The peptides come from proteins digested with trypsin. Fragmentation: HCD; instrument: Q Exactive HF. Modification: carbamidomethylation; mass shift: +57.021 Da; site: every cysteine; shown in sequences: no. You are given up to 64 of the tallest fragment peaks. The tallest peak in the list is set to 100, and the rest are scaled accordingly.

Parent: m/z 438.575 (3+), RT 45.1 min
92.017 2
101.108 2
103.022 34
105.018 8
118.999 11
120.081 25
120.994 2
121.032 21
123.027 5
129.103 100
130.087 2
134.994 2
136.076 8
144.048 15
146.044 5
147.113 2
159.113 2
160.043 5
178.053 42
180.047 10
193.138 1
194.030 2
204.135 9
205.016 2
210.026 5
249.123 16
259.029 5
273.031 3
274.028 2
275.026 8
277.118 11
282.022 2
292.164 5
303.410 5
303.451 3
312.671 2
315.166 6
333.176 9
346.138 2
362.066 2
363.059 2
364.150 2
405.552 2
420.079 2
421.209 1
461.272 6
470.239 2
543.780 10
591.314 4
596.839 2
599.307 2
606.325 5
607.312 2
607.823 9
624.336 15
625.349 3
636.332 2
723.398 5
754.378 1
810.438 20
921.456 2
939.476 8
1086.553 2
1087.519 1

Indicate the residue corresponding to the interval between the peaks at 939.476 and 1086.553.
A difference of 147.077 is observed; it matches phenylalanine (F), residue mass 147.068.

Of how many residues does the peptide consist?
11 residues in total.

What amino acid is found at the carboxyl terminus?
It is lysine (K).

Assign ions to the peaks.
- 147.113: y1
- 204.135: y2
- 333.176: y3
- 461.272: y4
- 624.336: y5
- 312.671: y5(2+)
- 723.398: y6
- 810.438: y7
- 939.476: y8
- 470.239: y8(2+)
- 1086.553: y9
- 543.780: y9(2+)
- 607.823: y10(2+)
- 405.552: y10(3+)
- 591.314: b5
- 129.103: y1-18
- 130.087: y1-17
- 315.166: y3-18
- 606.325: y5-18
- 607.312: y5-17
- 921.456: y8-18
- 599.307: y10-17(2+)
- 346.138: int(FES-18)
- 364.150: int(FES)
- 421.209: int(YKE)
- 101.108: K immonium
- 120.081: F immonium
- 136.076: Y immonium

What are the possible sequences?
VKFESVYKEGK
P(correct): 0.99